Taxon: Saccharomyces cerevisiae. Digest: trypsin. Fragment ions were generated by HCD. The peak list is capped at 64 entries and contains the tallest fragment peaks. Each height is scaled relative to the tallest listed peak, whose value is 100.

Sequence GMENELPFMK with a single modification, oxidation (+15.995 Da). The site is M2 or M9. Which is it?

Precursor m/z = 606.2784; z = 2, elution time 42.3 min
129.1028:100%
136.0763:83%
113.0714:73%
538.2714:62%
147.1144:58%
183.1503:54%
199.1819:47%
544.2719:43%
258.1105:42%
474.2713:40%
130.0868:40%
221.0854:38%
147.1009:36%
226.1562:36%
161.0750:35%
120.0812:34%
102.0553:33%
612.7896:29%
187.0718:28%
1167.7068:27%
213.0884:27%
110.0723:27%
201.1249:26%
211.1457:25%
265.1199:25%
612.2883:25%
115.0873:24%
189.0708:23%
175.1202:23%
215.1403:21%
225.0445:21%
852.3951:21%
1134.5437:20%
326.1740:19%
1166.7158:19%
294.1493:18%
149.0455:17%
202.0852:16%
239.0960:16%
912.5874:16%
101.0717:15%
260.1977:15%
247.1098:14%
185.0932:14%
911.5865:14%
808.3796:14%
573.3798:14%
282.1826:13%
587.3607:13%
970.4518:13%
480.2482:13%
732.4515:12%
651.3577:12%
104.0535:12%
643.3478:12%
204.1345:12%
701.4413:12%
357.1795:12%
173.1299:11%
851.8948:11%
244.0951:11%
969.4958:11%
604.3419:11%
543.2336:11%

Looking at b2 at 189.0708, y2 at 294.1493 and y4 at 538.2714, the match is with M9, not with M2. It is on M9, making the peptide GMENELPFM[+15.9949]K.

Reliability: 99%
Assignments: [(129.1028, "y1-H2O"), (538.2714, "y4"), (147.1144, "y1"), (474.2713, "y4-CH4SO"), (130.0868, "y1-NH3"), (161.0750, "a2"), (120.0812, "F immonium"), (102.0553, "E immonium"), (189.0708, "b2"), (294.1493, "y2"), (587.3607, "y5-CH4SO"), (651.3577, "y5"), (104.0535, "M immonium")]